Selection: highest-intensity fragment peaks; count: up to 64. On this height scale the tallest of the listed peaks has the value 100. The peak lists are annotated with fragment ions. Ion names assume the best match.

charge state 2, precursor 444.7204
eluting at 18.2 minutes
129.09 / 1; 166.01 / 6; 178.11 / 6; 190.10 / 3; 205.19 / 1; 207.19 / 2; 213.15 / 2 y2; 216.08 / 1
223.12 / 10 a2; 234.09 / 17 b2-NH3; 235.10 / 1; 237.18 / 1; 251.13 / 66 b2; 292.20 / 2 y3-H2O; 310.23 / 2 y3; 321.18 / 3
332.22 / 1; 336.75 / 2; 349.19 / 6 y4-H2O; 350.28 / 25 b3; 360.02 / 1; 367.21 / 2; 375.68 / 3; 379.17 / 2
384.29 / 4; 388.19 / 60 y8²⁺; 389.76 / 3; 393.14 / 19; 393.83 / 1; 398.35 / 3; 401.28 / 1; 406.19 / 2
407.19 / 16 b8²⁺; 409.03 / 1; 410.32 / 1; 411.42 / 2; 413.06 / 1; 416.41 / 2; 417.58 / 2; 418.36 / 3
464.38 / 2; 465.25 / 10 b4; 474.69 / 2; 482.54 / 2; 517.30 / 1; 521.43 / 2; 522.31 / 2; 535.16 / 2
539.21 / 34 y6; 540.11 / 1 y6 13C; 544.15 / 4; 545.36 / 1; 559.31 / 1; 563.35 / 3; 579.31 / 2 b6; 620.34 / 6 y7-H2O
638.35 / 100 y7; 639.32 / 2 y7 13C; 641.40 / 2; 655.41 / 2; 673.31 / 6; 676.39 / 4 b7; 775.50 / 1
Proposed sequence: LHVDGGPHG (near certain, 99%)
Modifications: none
Chemical formula: C38H57N13O12
Calculated monoisotopic mass: 887.4250 Da
Precursor error: +1.4 ppm
Matched intensity: 77%
Backbone bonds with an ion: 7 of 8
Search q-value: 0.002
Order not shown by the fragments: none

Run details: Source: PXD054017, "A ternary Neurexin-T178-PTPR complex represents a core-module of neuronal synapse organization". Organisms in this study: Mus musculus and Rattus norvegicus. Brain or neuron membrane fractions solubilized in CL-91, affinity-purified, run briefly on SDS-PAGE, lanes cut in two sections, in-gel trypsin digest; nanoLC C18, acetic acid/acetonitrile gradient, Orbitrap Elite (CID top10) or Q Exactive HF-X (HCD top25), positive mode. Conditions of this sample: material: brain membrane fraction; treatment: affinity purification with anti-NRX1-3; method: Orbitrap Elite, CID top10. Enzymatic digestion was performed using trypsin. Fragmentation used: CID. Fragments were measured at unit resolution, so match them within 0.5 m/z.